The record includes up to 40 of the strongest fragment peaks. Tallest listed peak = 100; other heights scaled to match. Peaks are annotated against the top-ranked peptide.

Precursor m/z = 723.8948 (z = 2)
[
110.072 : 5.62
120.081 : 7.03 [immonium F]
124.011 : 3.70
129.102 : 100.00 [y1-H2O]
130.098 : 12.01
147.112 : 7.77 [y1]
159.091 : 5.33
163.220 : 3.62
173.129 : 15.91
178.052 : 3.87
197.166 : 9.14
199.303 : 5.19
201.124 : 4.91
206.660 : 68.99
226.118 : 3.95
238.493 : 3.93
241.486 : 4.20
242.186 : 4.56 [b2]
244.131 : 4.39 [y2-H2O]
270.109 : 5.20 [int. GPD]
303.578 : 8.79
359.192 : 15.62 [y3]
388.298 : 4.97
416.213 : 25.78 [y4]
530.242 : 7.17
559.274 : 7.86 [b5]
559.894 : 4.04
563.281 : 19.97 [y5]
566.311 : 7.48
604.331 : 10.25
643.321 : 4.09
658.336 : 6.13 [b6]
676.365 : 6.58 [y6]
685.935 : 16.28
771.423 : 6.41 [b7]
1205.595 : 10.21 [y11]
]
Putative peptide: KLDSDVIIFGPDK (almost certain)
PTMs: none
Calculated monoisotopic mass: 1445.7766 Da
Bonds covered: 8 of 12
Organism: Pyrococcus furiosus
Residues the ladder does not order: K1-L2, D3-D5, P11-D12

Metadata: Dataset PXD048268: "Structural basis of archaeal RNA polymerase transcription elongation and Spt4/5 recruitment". Source species: Pyrococcus furiosus. enzyme=trypsin. Spectra were acquired on Q Exactive HF.